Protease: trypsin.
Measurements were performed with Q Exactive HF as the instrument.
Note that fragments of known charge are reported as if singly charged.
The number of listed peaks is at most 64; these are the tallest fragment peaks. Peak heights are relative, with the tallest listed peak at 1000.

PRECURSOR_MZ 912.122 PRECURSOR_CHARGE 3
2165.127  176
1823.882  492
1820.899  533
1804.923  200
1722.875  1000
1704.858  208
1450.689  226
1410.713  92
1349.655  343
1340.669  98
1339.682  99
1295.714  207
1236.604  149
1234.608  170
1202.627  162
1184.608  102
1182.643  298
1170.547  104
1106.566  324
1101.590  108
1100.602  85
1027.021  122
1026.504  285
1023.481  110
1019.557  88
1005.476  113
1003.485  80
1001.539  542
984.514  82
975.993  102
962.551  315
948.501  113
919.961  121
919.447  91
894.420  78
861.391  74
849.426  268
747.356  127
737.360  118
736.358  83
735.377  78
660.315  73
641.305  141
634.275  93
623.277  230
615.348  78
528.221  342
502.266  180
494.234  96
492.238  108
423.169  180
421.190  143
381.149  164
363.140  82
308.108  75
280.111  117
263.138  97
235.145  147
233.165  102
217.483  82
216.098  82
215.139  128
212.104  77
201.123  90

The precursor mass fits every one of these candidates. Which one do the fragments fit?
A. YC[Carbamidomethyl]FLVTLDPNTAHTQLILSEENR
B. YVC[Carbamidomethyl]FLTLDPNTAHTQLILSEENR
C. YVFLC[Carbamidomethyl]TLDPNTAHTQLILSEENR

Option B.

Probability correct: 0.99
Fragment annotation: y5 (634.28), y6 (747.36), y9 (1101.59), y10 (1202.63), y11 (1339.68), y12 (1410.71), y15 (1722.88), y16++ (919.45), y17++ (975.99), y18++ (1026.50), y19 (2165.13), y21++ (1236.60), b2 (263.14), b3 (423.17), y10-H2O (1184.61), y15-H2O (1704.86), y16-NH3 (1820.90), a2 (235.15), int. C[Carbamidomethyl]FL (421.19)